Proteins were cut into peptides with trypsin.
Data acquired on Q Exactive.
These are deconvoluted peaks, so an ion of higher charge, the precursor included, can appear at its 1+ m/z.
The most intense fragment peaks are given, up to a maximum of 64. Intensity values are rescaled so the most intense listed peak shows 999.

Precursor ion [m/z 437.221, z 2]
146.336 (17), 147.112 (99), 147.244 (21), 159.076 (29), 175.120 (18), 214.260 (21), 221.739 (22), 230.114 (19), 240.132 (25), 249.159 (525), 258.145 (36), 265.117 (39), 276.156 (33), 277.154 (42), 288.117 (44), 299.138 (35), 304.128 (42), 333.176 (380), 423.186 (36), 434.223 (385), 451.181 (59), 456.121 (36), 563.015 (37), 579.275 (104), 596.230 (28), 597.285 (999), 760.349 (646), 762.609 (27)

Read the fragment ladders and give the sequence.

Converting the precursor at m/z 437.221 (2+) to neutral mass gives 872.427 Da.

y-ion series, C-terminus onward, starting at 19.018 (water plus a proton):
y1 147.112: +128.094 = K
y2 276.156: +129.044 = E
y3 333.176: +57.020 = G
y4 434.223: +101.047 = T
y5 597.285: +163.062 = Y
y6 760.349: +163.064 = Y
Whole peptide (MH+) minus the last y ion: 113.09 = L/I

Matched to LYYTGEK, 872.428 Da calc. The masses do not tell L from I, so that choice is not read from the ladders.

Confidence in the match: confident, 99%
Assignments: 147.112 y_1, 159.076 int. TG, 249.159 a_2, 258.145 y_2-H2O, 265.117 int. YT, 276.156 y_2, 277.154 b_2, 288.117 int. TGE, 333.176 y_3, 434.223 y_4, 451.181 int. YTGE, 579.275 y_5-H2O, 597.285 y_5, 760.349 y_6